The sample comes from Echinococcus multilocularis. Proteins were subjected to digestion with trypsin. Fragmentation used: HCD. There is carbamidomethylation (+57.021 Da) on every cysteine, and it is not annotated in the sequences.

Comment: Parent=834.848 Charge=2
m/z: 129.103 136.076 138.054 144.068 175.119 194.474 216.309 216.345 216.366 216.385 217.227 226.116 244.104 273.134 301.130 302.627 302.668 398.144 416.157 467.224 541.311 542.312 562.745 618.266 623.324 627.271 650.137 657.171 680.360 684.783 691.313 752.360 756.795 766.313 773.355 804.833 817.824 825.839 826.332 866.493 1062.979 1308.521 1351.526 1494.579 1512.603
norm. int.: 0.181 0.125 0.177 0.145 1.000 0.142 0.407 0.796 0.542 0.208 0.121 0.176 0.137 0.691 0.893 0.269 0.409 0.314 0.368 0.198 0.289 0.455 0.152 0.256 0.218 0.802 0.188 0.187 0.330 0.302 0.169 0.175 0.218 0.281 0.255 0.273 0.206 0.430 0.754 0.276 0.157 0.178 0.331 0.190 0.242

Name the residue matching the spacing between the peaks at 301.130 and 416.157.
Spacing 115.027 -> aspartate (D), residue mass 115.027.

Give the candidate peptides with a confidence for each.
HYDENEEERYER (0.99)

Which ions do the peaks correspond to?
- y1, 175.119
- y3, 467.224
- y4, 623.324
- y5, 752.360
- y8++, 562.745
- y9++, 627.271
- y10++, 684.783
- y11++, 766.313
- b2, 301.130
- b3, 416.157
- b11, 1494.579
- y9-H2O++, 618.266
- y10-NH3, 1351.526
- b3-H2O, 398.144
- a2, 273.134
- precursor-H2O++, 825.839
- precursor-NH3++, 826.332
- immonium Y, 136.076

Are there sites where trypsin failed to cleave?
Cleavage was missed after R9, for a total of 1.

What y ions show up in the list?
y1, y3, y4, y5, y8, y9, y10 and y11.

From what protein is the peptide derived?
Splicing factor U2AF subunit (A0A068Y9C9), residues 52 to 63.